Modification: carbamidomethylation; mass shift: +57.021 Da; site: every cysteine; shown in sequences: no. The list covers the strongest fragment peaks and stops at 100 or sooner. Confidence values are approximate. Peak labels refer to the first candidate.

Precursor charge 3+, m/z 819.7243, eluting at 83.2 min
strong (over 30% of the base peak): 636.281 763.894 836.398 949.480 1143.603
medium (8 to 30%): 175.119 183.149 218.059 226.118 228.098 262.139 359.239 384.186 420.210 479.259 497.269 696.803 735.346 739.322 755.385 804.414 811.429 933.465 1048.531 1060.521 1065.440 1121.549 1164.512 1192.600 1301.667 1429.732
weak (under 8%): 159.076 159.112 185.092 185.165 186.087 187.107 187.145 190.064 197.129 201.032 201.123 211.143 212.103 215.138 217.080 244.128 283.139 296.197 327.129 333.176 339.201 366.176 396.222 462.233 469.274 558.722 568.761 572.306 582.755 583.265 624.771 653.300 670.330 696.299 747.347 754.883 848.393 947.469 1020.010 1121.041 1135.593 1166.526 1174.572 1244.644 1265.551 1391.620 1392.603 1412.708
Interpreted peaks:
ion	m/z
a2	190.064
b2	218.059
y2-H2O	244.128
y2	262.139
int. PND	327.129
y3	333.176
y4	420.210
b10 2+	582.755
b11-NH3 2+	624.771
y6	636.281
b13-H2O 2+	696.299
b13-NH3 2+	696.803
y7	735.346
b6	739.322
y8	836.398
y9	949.480
b9	1065.440
y11	1135.593
b10	1164.512
y12	1192.600
b11	1265.551
Putative peptide: GCTTYRPNDVTGSVLTVSESADK [firm, 99%]
Modifications: only the fixed ones | Molecular formula: C101H165N29O40S | Theoretical neutral mass: 2456.1489 Da | Precursor error: +0.9 ppm | Intensity explained: 38% | Bonds covered: 13 of 22 | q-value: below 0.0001 | Precursor neutral mass: 2456.151 Da | Order not shown by the fragments: G1-C2, T3-R6, P7-D9, S13-V14, S18-E19, D22-K23
Looks chimeric with: LPQGTPIETTAGDLAR (2+), giving y1 175.119, b2 211.143, b3 339.201, y3 359.239, b4 396.222, b5 497.269, y8 804.414, y9 933.465, y11 1143.603, y12 1244.644, y13 1301.667, y14 1429.732

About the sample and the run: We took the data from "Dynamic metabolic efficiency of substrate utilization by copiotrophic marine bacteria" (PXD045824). Species in the dataset: Alteromonas macleodii and Ruegeria pomeroyi DSS-3. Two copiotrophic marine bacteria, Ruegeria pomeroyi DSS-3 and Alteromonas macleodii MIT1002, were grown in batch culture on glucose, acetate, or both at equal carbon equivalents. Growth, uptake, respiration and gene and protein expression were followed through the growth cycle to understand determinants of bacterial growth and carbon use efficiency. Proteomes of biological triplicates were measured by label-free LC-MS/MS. Recorded for this sample: strain: DSS-3; material: cells; medium: acetate. Digestion of the proteins employed trypsin. Spectra were acquired on Orbitrap Fusion.